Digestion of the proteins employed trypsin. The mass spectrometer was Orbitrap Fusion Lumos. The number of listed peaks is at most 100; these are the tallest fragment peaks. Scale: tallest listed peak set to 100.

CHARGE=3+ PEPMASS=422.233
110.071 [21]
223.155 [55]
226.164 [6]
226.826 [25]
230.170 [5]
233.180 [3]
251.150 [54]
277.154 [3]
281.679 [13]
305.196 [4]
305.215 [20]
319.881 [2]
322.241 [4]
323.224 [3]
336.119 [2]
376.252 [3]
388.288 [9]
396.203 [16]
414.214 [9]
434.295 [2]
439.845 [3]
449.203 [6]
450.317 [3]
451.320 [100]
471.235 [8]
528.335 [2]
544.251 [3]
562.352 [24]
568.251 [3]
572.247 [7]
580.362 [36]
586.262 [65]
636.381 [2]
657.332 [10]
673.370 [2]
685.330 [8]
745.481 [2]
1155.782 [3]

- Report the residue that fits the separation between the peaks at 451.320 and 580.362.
  The two peaks differ by 129.042; this matches glutamate (E), residue mass 129.043.

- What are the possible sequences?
  HIYGDVEK(+304.21)
Match confidence: 99%

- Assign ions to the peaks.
  110.071 is Imm-H, 223.155 is a2, 226.164 is y1^2, 251.150 is b2, 277.154 is int(IY), 281.679 is y2-H2O^2, 305.215 is tag ion, 336.119 is int(YGD), 396.203 is b3-H2O, 414.214 is b3, 434.295 is y1-NH3, 449.203 is int(IYGD), 451.320 is y1, 471.235 is b4, 562.352 is y2-H2O, 568.251 is b5-H2O, 580.362 is y2, 586.262 is b5, 657.332 is a6, 685.330 is b6

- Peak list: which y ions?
  y1 and y2.